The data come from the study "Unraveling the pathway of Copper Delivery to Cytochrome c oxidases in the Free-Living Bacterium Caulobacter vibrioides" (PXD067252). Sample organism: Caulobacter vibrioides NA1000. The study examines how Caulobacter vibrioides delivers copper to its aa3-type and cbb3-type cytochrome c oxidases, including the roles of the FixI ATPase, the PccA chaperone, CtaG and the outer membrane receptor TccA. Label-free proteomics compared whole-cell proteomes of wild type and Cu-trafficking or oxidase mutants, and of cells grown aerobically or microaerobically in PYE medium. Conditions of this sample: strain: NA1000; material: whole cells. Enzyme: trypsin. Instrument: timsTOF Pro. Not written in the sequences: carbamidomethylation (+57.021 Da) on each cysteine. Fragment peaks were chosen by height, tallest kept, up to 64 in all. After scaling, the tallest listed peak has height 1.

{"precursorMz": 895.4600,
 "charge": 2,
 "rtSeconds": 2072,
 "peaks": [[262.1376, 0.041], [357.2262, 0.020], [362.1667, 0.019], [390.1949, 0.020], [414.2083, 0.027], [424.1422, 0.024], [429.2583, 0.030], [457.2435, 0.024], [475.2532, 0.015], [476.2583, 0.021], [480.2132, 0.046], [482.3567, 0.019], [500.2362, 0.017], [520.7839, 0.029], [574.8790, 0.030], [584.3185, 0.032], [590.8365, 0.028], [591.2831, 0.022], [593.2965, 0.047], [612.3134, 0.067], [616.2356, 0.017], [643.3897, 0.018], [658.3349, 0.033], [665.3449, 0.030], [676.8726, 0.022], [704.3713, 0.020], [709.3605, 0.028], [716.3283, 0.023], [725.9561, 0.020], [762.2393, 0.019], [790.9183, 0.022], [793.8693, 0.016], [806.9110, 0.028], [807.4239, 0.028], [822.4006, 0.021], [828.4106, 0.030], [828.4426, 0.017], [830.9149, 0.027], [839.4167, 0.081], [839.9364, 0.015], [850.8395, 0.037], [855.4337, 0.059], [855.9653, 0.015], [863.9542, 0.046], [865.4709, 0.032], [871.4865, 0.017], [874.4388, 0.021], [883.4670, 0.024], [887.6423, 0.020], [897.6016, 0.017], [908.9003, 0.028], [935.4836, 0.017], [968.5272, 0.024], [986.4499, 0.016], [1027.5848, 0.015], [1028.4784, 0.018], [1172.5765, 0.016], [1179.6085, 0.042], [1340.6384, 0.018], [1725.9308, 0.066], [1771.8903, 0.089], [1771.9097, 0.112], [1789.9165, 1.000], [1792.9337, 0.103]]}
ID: LPYTHSGVLASALAM[+15.9949]DK
How sure: 90%
Chemical formula: C79H128N20O25S | Mass error: -1.4 ppm | Explained intensity: 50% | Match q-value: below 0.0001 | Taxon: Caulobacter vibrioides | Precursor neutral mass: 1788.905 Da
Ions assigned:
ion	m/z
y2	262.1376
b4-H2O	457.2435
b4	475.2532
y4	480.2132
a5	584.3185
y5	593.2965
b5	612.3134
y13 2+	658.3349
y8	822.4006
b8	855.4337
y9-CH4SO	871.4865
y9	935.4836
b9	968.5272
b12-H2O	1179.6085
precursor	1789.9165